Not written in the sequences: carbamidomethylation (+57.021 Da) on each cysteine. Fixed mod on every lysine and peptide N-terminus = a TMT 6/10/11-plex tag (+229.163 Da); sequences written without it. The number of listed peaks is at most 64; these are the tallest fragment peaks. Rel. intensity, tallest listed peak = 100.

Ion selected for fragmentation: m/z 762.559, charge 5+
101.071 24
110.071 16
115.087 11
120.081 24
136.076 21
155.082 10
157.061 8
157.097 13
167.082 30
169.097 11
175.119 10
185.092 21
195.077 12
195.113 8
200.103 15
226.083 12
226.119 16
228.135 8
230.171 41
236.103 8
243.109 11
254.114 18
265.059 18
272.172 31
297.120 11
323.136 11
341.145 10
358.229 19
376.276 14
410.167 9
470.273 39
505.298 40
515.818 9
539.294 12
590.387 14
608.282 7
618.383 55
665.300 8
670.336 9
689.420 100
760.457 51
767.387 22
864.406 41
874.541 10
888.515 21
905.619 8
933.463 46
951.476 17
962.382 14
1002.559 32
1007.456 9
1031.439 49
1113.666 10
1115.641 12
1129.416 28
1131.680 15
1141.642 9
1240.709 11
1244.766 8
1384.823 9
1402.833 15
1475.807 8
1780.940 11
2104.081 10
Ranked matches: {"QFIAAQNLGPASGHGTPASSPSSSSLPS[+79.9663]PMS[+79.9663]PTPR": "high, 85%"}
Mods: phosphorylation on S28 and phosphorylation on S31; Formula: C154[13C]4H253N44[15N]O58P2S; Backbone bonds with an ion: 12 of 34; Taxon: Homo sapiens; Residues whose order the peaks leave open: G9-L26, P27-S31, P32-T33
Fragment annotation: imm. Q 101.071, imm. H 110.071, imm. F 120.081, int GP 155.082, int SP-CO 157.097, int SP-H2O 167.082, int PA 169.097, y1+ 175.119, int SP 185.092, int AQ 200.103, int GPA 226.119, int NL 228.135, tag ion 230.171, int QN 243.109, int PS[+79.9663] 265.059, y2+ 272.172, b1+ 358.229, y4+ 470.273, b2+ 505.298, y5-H3PO4+ 539.294, a3+ 590.387, b3+ 618.383, y6-H3PO4+ 670.336, b4+ 689.420, b5+ 760.457, y7-H3PO4+ 767.387, b6+ 888.515, b7+ 1002.559, y9-H3PO4+ 1031.439, b8+ 1115.641, y9+ 1129.416, b20-H2O+ 2104.081

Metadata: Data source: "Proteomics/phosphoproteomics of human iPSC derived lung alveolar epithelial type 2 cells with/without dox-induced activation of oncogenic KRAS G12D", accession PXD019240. The biological material was derived from Homo sapiens. Conditions of this sample: strain: iPSC line with NKX2-1 GFP and SFTPC tdTomato reporters; material: iPSC-derived alveolar epithelial type 2 cells; genotype: doxycycline-inducible KRAS G12D in AAVS1; extract: phosphopeptide enrichment; tmt mix: doxycycline vs vehicle. The peptides result from digestion with trypsin. Source instrument: Q Exactive HF-X. Note that fragments of known charge are reported as if singly charged.